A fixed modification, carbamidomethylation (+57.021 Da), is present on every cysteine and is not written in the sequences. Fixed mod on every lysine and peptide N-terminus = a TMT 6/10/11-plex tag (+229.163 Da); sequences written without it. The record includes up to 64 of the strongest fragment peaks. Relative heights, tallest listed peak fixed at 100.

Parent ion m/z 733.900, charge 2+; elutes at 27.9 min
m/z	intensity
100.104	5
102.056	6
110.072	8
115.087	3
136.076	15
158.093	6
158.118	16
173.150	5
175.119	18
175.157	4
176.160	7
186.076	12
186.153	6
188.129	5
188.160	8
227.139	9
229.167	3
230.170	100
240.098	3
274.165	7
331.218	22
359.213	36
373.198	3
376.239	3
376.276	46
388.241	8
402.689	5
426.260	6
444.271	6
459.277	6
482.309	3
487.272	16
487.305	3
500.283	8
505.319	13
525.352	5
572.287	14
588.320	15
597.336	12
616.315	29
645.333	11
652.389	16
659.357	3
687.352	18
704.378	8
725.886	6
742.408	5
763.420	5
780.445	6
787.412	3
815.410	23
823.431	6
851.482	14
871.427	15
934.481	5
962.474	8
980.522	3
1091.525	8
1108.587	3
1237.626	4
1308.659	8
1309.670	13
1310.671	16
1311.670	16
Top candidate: EQEAQFEK (0.99)
Elemental formula: C59[13C]8H105N13[15N]2O21 | Explained intensity: 56% | Bond coverage: 7 of 7 | Precursor neutral mass: 1465.785 Da
Explained peaks:
100.104	5	?
102.056	6	Imm-E
110.072	8	?
115.087	3	?
136.076	15	?
158.093	6	?
158.118	16	?
173.150	5	?
175.119	18	?
175.157	4	?
176.160	7	?
186.076	12	?
186.153	6	?
188.129	5	?
188.160	8	?
227.139	9	?
229.167	3	?
230.170	100	whole tag
240.098	3	?
274.165	7	?
331.218	22	a1
359.213	36	b1
373.198	3	?
376.239	3	?
376.276	46	y1
388.241	8	?
402.689	5	?
426.260	6	?
444.271	6	?
459.277	6	a2
482.309	3	?
487.272	16	b2
487.305	3	y2-H2O
500.283	8	?
505.319	13	y2
525.352	5	?
572.287	14	?
588.320	15	a3
597.336	12	?
616.315	29	b3
645.333	11	?
652.389	16	y3
659.357	3	a4
687.352	18	b4
704.378	8	?
725.886	6	?
742.408	5	?
763.420	5	y4-NH3
780.445	6	y4
787.412	3	a5
815.410	23	b5
823.431	6	?
851.482	14	y5
871.427	15	?
934.481	5	a6
962.474	8	b6
980.522	3	y6
1091.525	8	b7
1108.587	3	y7
1237.626	4	?
1308.659	8	?
1309.670	13	?
1310.671	16	?
1311.670	16	?

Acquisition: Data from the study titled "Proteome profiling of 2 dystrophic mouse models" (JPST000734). In terms of species, the sample is from Mus musculus. Recorded for this sample: strain: C57BL/6 background; material: tibialis anterior muscle; health: mixed: healthy and Duchenne muscular dystrophy models; time: 80 weeks of age; multiplexed genotypes: wild type, mdx, mdx52 (3 mice each); fraction: IEF fraction 34. Proteins were cut into peptides with trypsin. Fragment spectra were generated by HCD and measured on Q Exactive.